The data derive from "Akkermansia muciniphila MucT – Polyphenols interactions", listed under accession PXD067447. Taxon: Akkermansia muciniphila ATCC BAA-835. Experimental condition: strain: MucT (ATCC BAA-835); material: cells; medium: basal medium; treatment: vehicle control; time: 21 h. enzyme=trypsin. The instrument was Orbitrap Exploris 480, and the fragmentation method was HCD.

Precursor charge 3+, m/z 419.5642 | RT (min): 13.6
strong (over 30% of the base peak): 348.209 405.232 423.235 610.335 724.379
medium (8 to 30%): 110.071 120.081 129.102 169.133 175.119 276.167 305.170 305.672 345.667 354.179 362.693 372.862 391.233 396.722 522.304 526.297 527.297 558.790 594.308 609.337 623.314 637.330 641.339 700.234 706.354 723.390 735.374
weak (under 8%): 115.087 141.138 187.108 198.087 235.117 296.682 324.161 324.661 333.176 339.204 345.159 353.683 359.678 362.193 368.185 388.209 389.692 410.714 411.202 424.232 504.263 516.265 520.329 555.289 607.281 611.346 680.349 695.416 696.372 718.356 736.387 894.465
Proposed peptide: KPHTGVDVFTR (prob. 0.99)
Mods: none | Calculated monoisotopic mass: 1255.6673 Da | Mass error: +2.7 ppm | Matched intensity: 23% | Cleavages seen: 7 of 10 | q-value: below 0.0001 | Taxon: Akkermansia muciniphila | Neutral mass: 1255.671 Da
Fragment assignments:
y1 175.12
y2 276.17
y3 423.24
y4 522.30
y5 637.33
y8 894.47
y9++ 516.27
b7 735.37
y7-H2O++ 388.21
b5-NH3 504.26
b7-NH3 718.36
b7-NH3++ 359.68
int. PHTGVD 607.28
immonium H 110.07
immonium F 120.08